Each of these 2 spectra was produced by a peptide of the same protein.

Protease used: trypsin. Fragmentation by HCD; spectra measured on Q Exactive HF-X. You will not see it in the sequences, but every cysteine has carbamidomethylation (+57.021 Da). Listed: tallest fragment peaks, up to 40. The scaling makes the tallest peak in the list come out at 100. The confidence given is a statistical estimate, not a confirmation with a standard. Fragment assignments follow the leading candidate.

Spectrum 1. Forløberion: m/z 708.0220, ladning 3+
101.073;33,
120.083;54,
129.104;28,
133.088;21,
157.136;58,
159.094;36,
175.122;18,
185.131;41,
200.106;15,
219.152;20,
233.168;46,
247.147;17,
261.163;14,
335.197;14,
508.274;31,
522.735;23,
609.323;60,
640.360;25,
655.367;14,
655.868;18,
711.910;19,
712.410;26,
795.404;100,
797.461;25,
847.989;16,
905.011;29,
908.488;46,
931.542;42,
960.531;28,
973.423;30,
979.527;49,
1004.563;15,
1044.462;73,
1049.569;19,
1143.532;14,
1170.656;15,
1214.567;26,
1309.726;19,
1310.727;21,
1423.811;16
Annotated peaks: y(1)+ +R = 175.12 | y(3)+ +WF = 508.27 | y(4)+ +T = 609.32 | y(5)+ +W = 795.40 | y(6)+ +L = 908.49 | y(7)+ +A = 979.53 | b(8)+ = 973.42 | b(9)+ +A = 1044.46 | b(9)++ = 522.74 | b(10)+ +V = 1143.53 | b(11)+ +A = 1214.57 | int(AL-CO) = 157.14 | int(AL) = 185.13 | immonium F = 120.08 | immonium W = 159.09
First choice: KLEDNDEEAVALWTWFR
Estimated confidence: 0.99

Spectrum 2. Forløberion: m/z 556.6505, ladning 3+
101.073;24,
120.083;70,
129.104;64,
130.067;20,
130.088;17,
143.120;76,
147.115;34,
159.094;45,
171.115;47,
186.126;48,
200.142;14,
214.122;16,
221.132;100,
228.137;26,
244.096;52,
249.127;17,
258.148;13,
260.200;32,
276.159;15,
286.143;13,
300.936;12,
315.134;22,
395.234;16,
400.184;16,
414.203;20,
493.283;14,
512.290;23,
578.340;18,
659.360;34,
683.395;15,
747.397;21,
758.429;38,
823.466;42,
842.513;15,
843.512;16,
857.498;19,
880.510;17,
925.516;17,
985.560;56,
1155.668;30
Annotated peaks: y(1)+ +K = 147.12 | y(2)+ +L = 260.20 | y(4)+ +HD = 512.29 | y(5)+ +F = 659.36 | y(6)+ +V = 758.43 | y(7)+ +V = 857.50 | y(9)+ +GA = 985.56 | y(9)++ = 493.28 | y(11)+ +GI = 1155.67 | y(11)++ = 578.34 | b(2)+ +VA = 171.12 | b(3)+ +D = 286.14 | b(4)+ +Q = 414.20 | y(1)-H2O+ = 129.10 | y(1)-NH3+ = 130.09 | a(2)+ = 143.12 | a(3)+ = 258.15 | int(QV-CO) = 200.14 | int(QV) = 228.14 | int(DQ) = 244.10 | int(ADQ) = 315.13 | immonium Q = 101.07 | immonium F = 120.08
First choice: VADQVGIGAVVFHDLK
Estimated confidence: 0.99

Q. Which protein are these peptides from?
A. Arginine--tRNA ligase (argS, A0AAW8RDA5, Carnobacterium divergens).

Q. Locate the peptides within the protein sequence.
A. KLEDNDEEAVALWTWFR (217-233), VADQVGIGAVVFHDLK (410-425).

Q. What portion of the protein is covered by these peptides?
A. 33 of 563 residues; coverage 6%.